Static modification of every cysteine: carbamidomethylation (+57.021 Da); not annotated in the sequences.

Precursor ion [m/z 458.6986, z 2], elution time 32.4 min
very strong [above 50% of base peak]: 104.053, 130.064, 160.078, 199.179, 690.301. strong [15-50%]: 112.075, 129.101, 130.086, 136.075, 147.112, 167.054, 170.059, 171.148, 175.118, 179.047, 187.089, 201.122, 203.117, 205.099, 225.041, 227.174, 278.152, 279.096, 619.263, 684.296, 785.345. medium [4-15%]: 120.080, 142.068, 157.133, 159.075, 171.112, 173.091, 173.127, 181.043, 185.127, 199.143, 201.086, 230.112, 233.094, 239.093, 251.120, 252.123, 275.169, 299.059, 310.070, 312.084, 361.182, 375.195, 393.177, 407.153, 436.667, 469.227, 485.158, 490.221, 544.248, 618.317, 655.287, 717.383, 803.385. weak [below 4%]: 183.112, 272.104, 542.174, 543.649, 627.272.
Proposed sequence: MTGAYDMK, very strong, 99%
Calculated mass: 915.3830 Da
Precursor mass error: -0.4 ppm
Bond coverage: 6 of 7
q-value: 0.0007
Organism: Brugia malayi
Observed mass: 915.383 Da
Residues whose order the peaks leave open: A4-Y5
Fragment annotation: 104.05 imm M | 129.10 y1-H2O+ | 130.09 y1-NH3+ | 136.08 imm Y | 147.11 y1+ | 205.10 a2+ | 230.11 int(TGA) | 233.09 b2+ | 272.10 b3-H2O+ | 278.15 y2+ | 393.18 y3+ | 407.15 int(GAYD) | 627.27 y5+ | 684.30 y6+ | 785.35 y7+

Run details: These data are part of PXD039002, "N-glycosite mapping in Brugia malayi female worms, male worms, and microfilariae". Taxonomy: Brugia malayi. Sample details: material: whole worms; time: adult female; treatment: PNGase F deglycosylation in 18O water; extract: total tryptic peptides (no enrichment). Digestion: trypsin. For these measurements the instrument was Q Exactive and fragmentation was done by HCD.